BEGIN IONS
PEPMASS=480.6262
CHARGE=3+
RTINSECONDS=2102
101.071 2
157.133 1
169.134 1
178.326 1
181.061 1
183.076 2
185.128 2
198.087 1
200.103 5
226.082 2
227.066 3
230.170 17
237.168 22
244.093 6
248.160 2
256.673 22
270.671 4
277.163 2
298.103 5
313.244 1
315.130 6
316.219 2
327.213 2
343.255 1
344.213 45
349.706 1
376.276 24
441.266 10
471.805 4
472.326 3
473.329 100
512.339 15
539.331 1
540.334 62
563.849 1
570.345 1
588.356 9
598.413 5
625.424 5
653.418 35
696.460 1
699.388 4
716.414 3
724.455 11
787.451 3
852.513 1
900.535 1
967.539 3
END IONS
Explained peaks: 376.276 y1 +K(+229.16), 473.329 y2 +P, 237.168 y2++, 588.356 y3 +D, 716.414 y4 +Q, 787.451 y5 +A, 900.535 y6 +I, 344.213 b1 +(+229.16)-N, 441.266 b2 +P, 540.334 b3 +V, 653.418 b4 +I, 724.455 b5 +A, 852.513 b6 +Q, 967.539 b7 +D, 570.345 y3-H2O, 699.388 y4-NH3, 349.706 y4-H2O++, 316.219 a1, 512.339 a3, 625.424 a4, 696.460 a5, 157.133 int(IA-CO), 185.128 int(IA), 200.103 int(AQ), 244.093 int(QD), 315.130 int(AQD), 101.071 Imm-Q, 230.170 cleaved tag
Peptide candidates:
1. (+229.16)-NPVIAQDPK(+229.16), probability 99%
Chemical formula: C59[13C]8H112N14[15N]2O18
Error: +1.3 ppm
Share of listed intensity explained: 86%
Bond coverage: 8 of 8
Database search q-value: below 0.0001
Protein match: Titin (Ttn, A2ASS6)
Location: 16358-16366
Neutral mass: 1438.857 Da
Order not fixed by the main ion series: none

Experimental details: Source species: Mus musculus. Experimental condition: strain: C57BL/6J; material: quadriceps muscle; extract: TiO2 phosphopeptide enrichment (acetyl-lysine flow-through); sex: male; mixed groups: young, aged, aged + Corylin, pooled reference. The digesting enzyme was trypsin. The mass spectrometer used for acquisition was Orbitrap Fusion Lumos.